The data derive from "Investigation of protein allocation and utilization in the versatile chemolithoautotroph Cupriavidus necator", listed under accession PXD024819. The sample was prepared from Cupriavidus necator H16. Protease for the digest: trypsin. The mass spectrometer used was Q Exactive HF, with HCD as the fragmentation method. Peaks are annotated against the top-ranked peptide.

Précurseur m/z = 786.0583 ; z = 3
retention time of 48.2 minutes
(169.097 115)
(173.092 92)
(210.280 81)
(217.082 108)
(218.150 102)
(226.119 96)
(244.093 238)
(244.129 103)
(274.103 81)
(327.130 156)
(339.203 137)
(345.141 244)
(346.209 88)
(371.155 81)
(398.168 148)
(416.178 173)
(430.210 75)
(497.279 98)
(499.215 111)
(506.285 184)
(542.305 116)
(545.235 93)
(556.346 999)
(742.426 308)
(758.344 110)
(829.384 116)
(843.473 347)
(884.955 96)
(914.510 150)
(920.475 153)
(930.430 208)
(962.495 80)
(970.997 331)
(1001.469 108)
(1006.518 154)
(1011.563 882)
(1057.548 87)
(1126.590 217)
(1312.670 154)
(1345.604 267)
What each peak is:
218.150 → y2 +AK
346.209 → y3 +Q
556.346 → y5 +PL
742.426 → y6 +W
843.473 → y7 +T
914.510 → y8 +A
1011.563 → y9 +P
506.285 → y9^2
1126.590 → y10 +D
1312.670 → y11 +W
884.955 → y15^2
920.475 → y16^2 +A
970.997 → y17^2 +T
1006.518 → y18^2 +A
244.093 → b3 +AGD
345.141 → b4 +T
416.178 → b5 +A
1345.604 → b13
497.279 → y9-18^2
327.130 → b4-18
398.168 → b5-18
499.215 → b6-18
169.097 → internal PA
173.092 → internal TA
217.082 → internal DT
244.129 → internal DK
274.103 → internal GDT
339.203 → internal PLQ
430.210 → internal DKW
545.235 → internal DKWD
Potential peptides:
* AGDTATANVDKWDPATWPLQAK (99%)
Modifications: none; Formula: C105H158N28O34; Calculated mass: 2355.1495 Da; Error: +1.5 ppm; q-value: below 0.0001; Species: Cupriavidus necator; Observed mass: 2355.153 Da; Residues whose order the peaks leave open: A1-D3, N8-K11, P18-L19, A21-K22